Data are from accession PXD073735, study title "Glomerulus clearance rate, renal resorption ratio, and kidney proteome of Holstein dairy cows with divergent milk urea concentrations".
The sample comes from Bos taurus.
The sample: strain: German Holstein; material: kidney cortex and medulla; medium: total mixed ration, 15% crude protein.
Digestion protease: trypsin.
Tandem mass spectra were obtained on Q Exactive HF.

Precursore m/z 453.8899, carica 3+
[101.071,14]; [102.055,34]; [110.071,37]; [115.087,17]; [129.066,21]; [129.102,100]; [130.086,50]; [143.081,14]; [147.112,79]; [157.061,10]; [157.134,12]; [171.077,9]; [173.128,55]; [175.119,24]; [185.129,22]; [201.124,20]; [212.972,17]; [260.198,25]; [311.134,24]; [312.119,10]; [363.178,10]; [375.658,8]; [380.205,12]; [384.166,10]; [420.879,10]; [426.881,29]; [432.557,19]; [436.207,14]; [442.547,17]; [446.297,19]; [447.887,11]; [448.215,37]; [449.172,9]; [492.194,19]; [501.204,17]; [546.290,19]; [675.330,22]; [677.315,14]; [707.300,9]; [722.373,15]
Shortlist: {"KNHEEEM(ox)SVLK": 0.99}
Molecular formula: C56H94N16O21S | Monoisotopic mass: 1358.6500 Da | Precursor error: -1.6 ppm | Backbone bonds with an ion: 7 of 10 | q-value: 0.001 | Source protein: Keratin, type I cytoskeletal 19 (KRT19, P08728) | Taxon: Bos taurus | Observed mass: 1358.648 Da
Ions assigned: immonium E (102.055); immonium H (110.071); y1-18 (129.102); y1-17 (130.086); y1 (147.112); y2 (260.198); b5-17(2+) (311.134); b3-17 (363.178); b6-17(2+) (375.658); b3 (380.205); b6(2+) (384.166); p-64(3+) (432.557); y4 (446.297); p-18(3+) (447.887); p-17(3+) (448.215); b7-17(2+) (449.172); b8-18(2+) (492.194); b8(2+) (501.204); y6 (722.373)